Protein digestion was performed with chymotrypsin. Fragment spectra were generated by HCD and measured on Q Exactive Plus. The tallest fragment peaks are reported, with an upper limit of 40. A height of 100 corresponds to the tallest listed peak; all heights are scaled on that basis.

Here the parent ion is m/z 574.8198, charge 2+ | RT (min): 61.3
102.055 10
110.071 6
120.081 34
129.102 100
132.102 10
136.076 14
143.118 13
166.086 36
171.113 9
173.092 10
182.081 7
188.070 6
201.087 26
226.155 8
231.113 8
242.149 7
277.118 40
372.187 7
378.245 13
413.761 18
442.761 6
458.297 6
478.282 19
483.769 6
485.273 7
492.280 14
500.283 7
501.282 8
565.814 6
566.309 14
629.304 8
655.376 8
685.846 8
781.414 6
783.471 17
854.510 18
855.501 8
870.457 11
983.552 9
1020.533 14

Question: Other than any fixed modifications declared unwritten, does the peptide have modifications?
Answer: Modifications to report: none.

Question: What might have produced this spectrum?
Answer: KGGEKIGIAEF
Chance of being right: 0.99

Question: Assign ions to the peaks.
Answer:
102.055,immonium E
120.081,immonium F
166.086,y1
242.149,int GIA
277.118,y2-H2O
372.187,b4
483.769,b10-NH3++
492.280,b10++
500.283,b5
565.814,prec-H2O++
566.309,prec-NH3++
783.471,b8
854.510,b9
983.552,b10
1020.533,y10

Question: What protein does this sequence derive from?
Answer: Lysophosphatidylcholine acyltransferase 1 (LPCAT1, Q8NF37), residues 362 to 372.

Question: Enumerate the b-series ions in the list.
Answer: b4, b5, b8, b9 and b10.

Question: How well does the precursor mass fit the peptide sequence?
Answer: Compared with the calculated m/z (574.8191), the error amounts to +1.2 ppm.

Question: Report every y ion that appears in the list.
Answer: y1 and y10.